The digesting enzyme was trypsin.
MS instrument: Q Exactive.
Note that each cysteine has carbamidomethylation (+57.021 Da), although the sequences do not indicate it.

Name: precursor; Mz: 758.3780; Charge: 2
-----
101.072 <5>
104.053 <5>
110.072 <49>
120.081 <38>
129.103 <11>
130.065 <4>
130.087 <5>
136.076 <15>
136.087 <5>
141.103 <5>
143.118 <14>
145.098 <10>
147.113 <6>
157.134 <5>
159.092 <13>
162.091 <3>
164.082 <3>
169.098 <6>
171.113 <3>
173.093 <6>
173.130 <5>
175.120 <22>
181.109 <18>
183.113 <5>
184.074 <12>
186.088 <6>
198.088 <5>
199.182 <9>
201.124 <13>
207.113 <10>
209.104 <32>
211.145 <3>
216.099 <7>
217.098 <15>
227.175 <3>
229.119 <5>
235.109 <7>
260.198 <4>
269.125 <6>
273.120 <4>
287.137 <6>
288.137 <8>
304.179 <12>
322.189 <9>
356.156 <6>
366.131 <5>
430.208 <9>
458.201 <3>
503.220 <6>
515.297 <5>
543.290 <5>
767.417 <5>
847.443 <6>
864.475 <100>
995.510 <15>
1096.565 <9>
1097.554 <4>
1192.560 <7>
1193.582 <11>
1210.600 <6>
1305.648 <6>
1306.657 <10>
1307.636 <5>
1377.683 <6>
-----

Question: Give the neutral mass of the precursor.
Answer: 1514.741 Da, from (m/z − 1.00728) × 2.

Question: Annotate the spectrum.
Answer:
ion	m/z
y1	175.120
y2	322.189
y6	767.417
y7	864.475
y8	995.510
y9	1096.565
y10	1210.600
b2	235.109
y2-H2O	304.179
y7-NH3	847.443
y10-NH3	1193.582
b2-H2O	217.098
b3-H2O	288.137
b5-H2O	503.220
a2	207.113
PA-CO internal	141.103
PA internal	169.098
AN internal	186.088
NT-H2O internal	198.088
NT internal	216.099
ANT-H2O internal	269.125
SAN internal	273.120
ANT internal	287.137
PAFN internal	430.208
imm. M	104.053
imm. F	120.081

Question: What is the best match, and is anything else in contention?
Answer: FSANTMPAFNIFR [0.99]

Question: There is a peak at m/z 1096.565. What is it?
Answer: What appears at m/z 1096.565 is y9, namely the last 9 residues (TMPAFNIFR), charge 1+.

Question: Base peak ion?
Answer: m/z 864.475 = y7; the last 7 residues (PAFNIFR), charge 1+.